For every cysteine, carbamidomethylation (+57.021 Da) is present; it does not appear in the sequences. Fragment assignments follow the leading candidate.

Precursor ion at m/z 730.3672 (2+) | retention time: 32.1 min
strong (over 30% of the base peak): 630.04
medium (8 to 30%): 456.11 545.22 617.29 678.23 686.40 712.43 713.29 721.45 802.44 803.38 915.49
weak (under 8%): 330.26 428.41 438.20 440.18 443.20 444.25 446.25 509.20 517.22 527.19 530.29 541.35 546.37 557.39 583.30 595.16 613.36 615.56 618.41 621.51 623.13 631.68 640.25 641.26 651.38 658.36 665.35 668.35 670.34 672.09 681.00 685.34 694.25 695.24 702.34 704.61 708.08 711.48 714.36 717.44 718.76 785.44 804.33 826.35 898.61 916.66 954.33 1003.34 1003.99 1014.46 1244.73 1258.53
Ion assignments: 802.44: y7; 712.43: b7-17; 721.45: precursor-18^2; 803.38: y7+i; 617.29: y5; 713.29: b7-17+i; 658.36: b6; 530.29: y4; 711.48: b7-18; 640.25: b6-18; 446.25: b4; 826.35: b8-17; 785.44: y7-17; 618.41: y5+i; 1244.73: y11
Top candidate: SQDDIVANSQNLR
P(correct): 0.45
Other contenders: SQDDVIANSQNLR 0.45
Measured neutral mass: 1458.720 Da

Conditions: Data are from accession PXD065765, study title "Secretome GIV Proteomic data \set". Three biological replicates of infected-cell supernatant were analysed; no uninfected control runs are included. Sample conditions: organism: Grouper iridovirus; grouper (host cells); strain: grouper kidney (GK) cell line; material: culture supernatant (secretome); treatment: Grouper iridovirus infection; dose: MOI 0.1; time: 24 hours post infection; extract: 0.1 µm filtered, 3 kDa concentrated supernatant proteins. The protease here was trypsin. The mass spectrometer used was LTQ Orbitrap Velos, with CID as the fragmentation method. Fragments were measured at unit resolution, so match them within 0.5 m/z.